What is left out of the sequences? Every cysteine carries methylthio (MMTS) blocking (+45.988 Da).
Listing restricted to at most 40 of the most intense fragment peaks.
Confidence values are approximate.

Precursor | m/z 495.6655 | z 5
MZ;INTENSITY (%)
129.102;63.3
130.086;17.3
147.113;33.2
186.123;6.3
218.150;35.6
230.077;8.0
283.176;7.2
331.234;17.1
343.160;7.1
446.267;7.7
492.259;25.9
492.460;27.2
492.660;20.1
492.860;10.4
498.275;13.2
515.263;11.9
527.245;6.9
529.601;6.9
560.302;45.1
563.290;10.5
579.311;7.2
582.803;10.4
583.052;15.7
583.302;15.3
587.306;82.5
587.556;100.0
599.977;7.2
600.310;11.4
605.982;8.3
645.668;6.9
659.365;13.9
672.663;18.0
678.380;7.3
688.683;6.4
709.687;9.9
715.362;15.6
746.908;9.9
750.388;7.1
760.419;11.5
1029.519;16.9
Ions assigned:
147.113	y1
218.150	y2
331.234	y3
560.302	y5
659.365	y6
760.419	y7
1029.519	y10
515.263	y10^2+
579.311	y11^2+
678.380	y13^2+
746.908	y14^2+
498.275	y14^3+
645.668	y19^3+
688.683	y20^3+
750.388	y22^3+
283.176	b3
605.982	b18^3+
715.362	b21^3+
129.102	y1-H2O
130.086	y1-NH3
492.259	prec-NH3^5+
186.123	internal GK
230.077	internal ND
343.160	internal NDI
527.245	internal PGKED
492.460	prec-NH3^5+ isotope
492.660	prec-NH3^5+ 2nd isotope
492.860	prec-NH3^5+ 3rd isotope
Proposed sequence: KPGKEDGNGVHVVKPGDTVNDIAK 99%
PTMs: none
Chemical formula: C106H176N32O36
Mass error: -0.6 ppm
Backbone bonds with an ion: 14 of 23
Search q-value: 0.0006
Organism: Staphylococcus aureus

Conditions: Enzyme used for proteolysis: trypsin. Peptides were fragmented with HCD.